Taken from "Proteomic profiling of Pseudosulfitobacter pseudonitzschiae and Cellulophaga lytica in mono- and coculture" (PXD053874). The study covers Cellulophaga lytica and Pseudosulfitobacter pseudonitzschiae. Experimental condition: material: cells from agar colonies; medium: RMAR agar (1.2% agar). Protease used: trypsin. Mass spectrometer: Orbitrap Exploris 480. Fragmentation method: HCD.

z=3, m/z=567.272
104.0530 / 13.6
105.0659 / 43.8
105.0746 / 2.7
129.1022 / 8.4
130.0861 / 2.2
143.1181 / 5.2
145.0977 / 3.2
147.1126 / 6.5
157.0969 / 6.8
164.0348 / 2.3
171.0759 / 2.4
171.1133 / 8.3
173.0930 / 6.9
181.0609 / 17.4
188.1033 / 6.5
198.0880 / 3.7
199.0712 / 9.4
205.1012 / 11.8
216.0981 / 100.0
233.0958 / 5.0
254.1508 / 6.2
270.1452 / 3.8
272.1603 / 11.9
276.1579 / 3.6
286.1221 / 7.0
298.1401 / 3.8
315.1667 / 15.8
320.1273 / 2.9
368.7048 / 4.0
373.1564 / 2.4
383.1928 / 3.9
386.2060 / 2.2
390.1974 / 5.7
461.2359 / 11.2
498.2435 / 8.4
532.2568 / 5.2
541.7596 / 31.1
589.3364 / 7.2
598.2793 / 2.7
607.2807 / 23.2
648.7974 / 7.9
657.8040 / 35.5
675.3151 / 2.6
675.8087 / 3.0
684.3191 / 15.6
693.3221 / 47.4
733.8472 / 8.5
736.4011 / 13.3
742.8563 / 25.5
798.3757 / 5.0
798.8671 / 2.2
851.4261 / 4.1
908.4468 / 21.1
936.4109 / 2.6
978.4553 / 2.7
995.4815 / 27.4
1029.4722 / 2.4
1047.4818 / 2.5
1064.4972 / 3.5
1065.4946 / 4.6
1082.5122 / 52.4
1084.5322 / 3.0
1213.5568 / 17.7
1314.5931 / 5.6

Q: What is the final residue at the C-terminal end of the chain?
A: Lysine [K].

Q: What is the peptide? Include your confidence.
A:
* SQVATMSSGDFKANEK: 0.99

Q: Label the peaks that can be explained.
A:
y1 +K	147.11
y2 +E	276.16
y3 +N	390.20
y4 +A	461.24
y5 +K	589.34
y6 +F	736.40
y6^2+	368.70
y7 +D	851.43
y8 +G	908.45
y9 +S	995.48
y9^2+	498.24
y10 +S	1082.51
y10^2+	541.76
y11 +M	1213.56
y11^2+	607.28
y12 +T	1314.59
y12^2+	657.80
y13^2+ +A	693.32
y14^2+ +V	742.86
b2 +SQ	216.10
b3 +V	315.17
b4 +A	386.21
y1-18	129.10
y1-17	130.09
y9-17	978.46
y10-18	1064.50
y10-17	1065.49
y11-18^2+	598.28
y12-18^2+	648.80
y13-18^2+	684.32
y14-18^2+	733.85
y15-17^2+	798.38
b2-18	198.09
b2-17	199.07
b3-17	298.14
a2	188.10
int. VA-28	143.12
int. AT-28	145.10
int. VA	171.11
int. AT	173.09
int. TM-28	205.10
int. TM	233.10
int. VAT-18	254.15
int. VAT	272.16
int. TMS	320.13
immonium M	104.05